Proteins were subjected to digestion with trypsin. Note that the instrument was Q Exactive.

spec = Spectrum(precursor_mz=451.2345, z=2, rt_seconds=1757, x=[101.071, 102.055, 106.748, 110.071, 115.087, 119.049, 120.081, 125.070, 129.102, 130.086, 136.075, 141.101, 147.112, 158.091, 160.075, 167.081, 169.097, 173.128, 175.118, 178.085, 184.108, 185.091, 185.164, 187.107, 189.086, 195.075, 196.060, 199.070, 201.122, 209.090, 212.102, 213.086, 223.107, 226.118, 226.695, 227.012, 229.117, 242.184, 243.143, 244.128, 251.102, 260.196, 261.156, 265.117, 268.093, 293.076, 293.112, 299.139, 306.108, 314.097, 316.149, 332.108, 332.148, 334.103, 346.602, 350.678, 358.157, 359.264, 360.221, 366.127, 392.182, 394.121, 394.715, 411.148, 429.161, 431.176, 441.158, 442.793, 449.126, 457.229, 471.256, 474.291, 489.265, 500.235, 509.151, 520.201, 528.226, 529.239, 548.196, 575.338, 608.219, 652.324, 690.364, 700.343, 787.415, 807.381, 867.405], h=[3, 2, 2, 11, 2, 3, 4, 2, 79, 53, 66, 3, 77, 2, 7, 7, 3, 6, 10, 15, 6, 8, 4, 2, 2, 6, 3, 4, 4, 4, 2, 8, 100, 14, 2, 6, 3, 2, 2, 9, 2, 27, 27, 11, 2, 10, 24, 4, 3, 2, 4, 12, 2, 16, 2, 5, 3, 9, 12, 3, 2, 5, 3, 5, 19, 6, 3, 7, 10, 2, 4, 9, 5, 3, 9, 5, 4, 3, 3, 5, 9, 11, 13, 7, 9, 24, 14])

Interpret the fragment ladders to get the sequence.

In neutral form, the 2+ precursor at m/z 451.2345 has a mass of 900.454 Da.

Beginning at water plus a proton (19.018), read the y ions from the C-terminus:
y1 147.112: +128.094 = K
y2 260.196: +113.084 = L/I
y3 359.264: +99.068 = V
y4 474.291: +115.027 = D
y5 575.338: +101.047 = T
y6 690.364: +115.026 = D
y7 787.415: +97.051 = P
Last y -> MH+ (whole peptide): 114.05 = N

The sequence assigned to this spectrum is NPDTDVIK, and its computed mass is 900.455 Da. Telling L from I takes more than these masses.

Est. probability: 99%
Peak annotations: 129.102 y1-H2O+, 130.086 y1-NH3+, 147.112 y1+, 184.108 a2+, 195.075 b2-NH3+, 212.102 b2+, 242.184 y2-H2O+, 260.196 y2+, 314.097 int(DTD-H2O), 316.149 int(TDV), 332.108 int(DTD), 359.264 y3+, 411.148 b4-NH3+, 429.161 int(PDTD), 431.176 int(DTDV), 474.291 y4+, 528.226 int(PDTDV), 575.338 y5+, 690.364 y6+, 787.415 y7+